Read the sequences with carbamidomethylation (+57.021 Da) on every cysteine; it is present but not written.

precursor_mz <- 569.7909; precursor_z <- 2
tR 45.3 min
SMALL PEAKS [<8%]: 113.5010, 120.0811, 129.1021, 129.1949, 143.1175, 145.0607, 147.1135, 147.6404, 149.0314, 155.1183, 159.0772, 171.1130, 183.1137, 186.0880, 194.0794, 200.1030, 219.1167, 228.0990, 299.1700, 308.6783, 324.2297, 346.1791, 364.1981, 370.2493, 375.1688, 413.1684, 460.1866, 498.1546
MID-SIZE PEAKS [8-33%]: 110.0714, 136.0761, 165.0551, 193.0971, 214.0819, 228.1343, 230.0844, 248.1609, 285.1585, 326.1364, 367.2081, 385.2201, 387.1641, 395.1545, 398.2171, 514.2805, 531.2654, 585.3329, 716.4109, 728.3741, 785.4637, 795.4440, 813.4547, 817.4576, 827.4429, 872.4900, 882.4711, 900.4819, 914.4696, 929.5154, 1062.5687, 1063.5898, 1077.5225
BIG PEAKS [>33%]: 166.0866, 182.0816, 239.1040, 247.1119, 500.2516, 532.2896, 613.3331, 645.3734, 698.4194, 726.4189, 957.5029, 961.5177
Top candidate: RDDIIISSGY 99%
Formula: C49H79N13O18
Monoisotopic mass: 1137.5666 Da
Neutral mass: 1137.567 Da
Termini: one end was not made by the enzyme
Ion assignments: 136.0761 [immonium Y]; 182.0816 [y1]; 239.1040 [y2]; 326.1364 [y3]; 387.1641 [b3]; 395.1545 [y4-H2O]; 413.1684 [y4]; 500.2516 [b4]; 613.3331 [b5]; 698.4194 [a6]; 726.4189 [b6]; 795.4440 [b7-H2O]; 813.4547 [b7]; 872.4900 [a8]; 882.4711 [b8-H2O]; 900.4819 [b8]; 929.5154 [a9]; 957.5029 [b9]

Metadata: The material is from Staphylococcus aureus. Protease for the digest: trypsin. Mass spectrometer used: Orbitrap Fusion Lumos.